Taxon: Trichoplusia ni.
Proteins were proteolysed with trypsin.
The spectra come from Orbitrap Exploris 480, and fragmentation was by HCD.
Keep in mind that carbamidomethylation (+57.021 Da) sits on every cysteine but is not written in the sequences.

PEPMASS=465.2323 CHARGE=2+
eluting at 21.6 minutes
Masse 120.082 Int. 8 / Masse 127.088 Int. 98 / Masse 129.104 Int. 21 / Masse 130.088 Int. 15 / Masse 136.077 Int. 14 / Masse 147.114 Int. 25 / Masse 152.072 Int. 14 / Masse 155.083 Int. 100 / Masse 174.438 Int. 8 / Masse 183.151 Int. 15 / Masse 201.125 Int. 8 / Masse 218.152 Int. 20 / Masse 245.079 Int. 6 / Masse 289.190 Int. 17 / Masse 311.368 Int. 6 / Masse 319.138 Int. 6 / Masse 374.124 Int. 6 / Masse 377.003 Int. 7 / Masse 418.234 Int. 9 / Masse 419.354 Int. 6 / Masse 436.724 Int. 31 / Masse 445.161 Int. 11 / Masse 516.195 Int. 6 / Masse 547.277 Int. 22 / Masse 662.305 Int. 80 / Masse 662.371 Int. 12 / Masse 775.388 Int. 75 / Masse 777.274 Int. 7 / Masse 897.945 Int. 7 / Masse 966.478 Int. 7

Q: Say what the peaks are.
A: 147.11 y1 +K | 218.15 y2 +A | 289.19 y3 +A | 418.23 y4 +E | 547.28 y5 +E | 662.31 y6 +D | 775.39 y7 +L | 436.72 y8 2+ +P | 155.08 b2 +GP | 129.10 y1-H2O | 130.09 y1-NH3 | 201.13 y2-NH3 | 127.09 a2 | 245.08 int DE | 374.12 int DEE | 445.16 int DEEA

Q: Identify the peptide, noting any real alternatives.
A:
1. GPLDEEAAK 99%

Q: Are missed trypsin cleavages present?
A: None present.

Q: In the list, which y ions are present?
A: y1, y2, y3, y4, y5, y6, y7 and y8.